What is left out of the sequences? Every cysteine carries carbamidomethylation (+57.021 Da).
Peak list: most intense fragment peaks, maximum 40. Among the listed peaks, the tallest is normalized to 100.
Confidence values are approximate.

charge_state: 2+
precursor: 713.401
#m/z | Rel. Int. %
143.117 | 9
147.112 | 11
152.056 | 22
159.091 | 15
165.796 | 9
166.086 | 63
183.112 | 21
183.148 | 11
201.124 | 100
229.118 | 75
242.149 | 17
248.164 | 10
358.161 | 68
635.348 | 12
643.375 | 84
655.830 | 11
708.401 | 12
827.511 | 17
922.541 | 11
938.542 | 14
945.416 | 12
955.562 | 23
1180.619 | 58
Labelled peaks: y1 147.112, a2 201.124, b2 229.118, internal-IQ 242.149, b3 358.161, y6 643.375, y8 827.511, y9-NH3 938.542, y9 955.562
Possible peptides:
  DLEIQLAGPTQLK (confidence 99%)
Mods: none
Molecular formula: C63H108N16O21
Backbone bonds with an ion: 6 of 12
From protein: Branched-chain-amino-acid aminotransferase, cytosolic (bcat-1, P54688)
Organism: Caenorhabditis elegans
Measured neutral mass: 1424.787 Da
Order not fixed by the main ion series: D1-L2, L6-A7, G8-L12

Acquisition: Sample source (organism): Caenorhabditis elegans. Protein cleavage by trypsin. The measurements were made on Q Exactive. Fragment peaks have been charge-reduced to 1+ wherever their charge could be determined.